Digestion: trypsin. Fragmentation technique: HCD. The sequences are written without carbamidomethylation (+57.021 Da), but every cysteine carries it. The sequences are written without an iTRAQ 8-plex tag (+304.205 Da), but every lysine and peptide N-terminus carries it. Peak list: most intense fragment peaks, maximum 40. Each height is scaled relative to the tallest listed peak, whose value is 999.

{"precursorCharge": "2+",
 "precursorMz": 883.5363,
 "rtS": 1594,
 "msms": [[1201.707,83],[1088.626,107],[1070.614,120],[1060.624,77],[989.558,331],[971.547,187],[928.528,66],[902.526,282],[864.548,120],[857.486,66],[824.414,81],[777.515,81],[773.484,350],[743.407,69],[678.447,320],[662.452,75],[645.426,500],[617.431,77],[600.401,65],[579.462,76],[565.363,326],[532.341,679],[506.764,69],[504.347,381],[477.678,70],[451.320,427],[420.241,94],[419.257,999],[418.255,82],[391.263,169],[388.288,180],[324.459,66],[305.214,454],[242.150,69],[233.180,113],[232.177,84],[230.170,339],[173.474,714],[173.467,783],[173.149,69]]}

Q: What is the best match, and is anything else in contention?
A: NILQESVLNK [confident, 99%]

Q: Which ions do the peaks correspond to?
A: {"y1": 451.32, "y2": 565.36, "y3": 678.45, "y4": 777.52, "y5": 864.55, "b1": 419.26, "b2": 532.34, "b3": 645.43, "b4": 773.48, "b5": 902.53, "b6": 989.56, "b7": 1088.63, "b8": 1201.71, "b6-H2O": 971.55, "b7-H2O": 1070.61, "a1": 391.26, "a2": 504.35, "a3": 617.43, "a7": 1060.62, "int(LQ)": 242.15, "tag ion": 305.21}

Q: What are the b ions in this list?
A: b1, b2, b3, b4, b5, b6, b7 and b8.

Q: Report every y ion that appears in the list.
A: y1, y2, y3, y4 and y5.